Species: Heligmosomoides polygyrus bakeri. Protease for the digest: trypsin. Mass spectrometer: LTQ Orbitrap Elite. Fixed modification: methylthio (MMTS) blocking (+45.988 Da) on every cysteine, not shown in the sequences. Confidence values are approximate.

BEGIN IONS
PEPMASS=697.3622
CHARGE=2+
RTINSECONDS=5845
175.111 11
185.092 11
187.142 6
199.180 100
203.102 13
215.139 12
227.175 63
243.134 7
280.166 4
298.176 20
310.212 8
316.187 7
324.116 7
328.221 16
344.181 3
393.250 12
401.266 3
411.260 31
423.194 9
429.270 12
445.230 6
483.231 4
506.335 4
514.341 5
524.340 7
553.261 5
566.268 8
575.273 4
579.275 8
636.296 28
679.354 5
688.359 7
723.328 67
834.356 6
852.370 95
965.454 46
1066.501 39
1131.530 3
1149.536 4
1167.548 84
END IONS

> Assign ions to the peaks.
185.092: internal-TT-H2O | 187.142: internal-IT-CO | 199.180: a2 | 203.102: internal-TT | 215.139: internal-IT | 227.175: b2 | 243.134: internal-LE | 298.176: internal-ITT-H2O | 310.212: b3-H2O | 316.187: internal-ITT | 324.116: y2 | 328.221: b3 | 344.181: internal-TLE | 411.260: b4-H2O | 429.270: b4 | 445.230: internal-TTLE | 483.231: y9^2 | 524.340: b5-H2O | 575.273: y11-H2O^2 | 579.275: y5 | 636.296: y6 | 688.359: prec-H2O^2 | 723.328: y7 | 834.356: y8-H2O | 852.370: y8 | 965.454: y9 | 1066.501: y10 | 1149.536: y11-H2O | 1167.548: y11

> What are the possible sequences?
1. LITTLESGGVVCR | 99%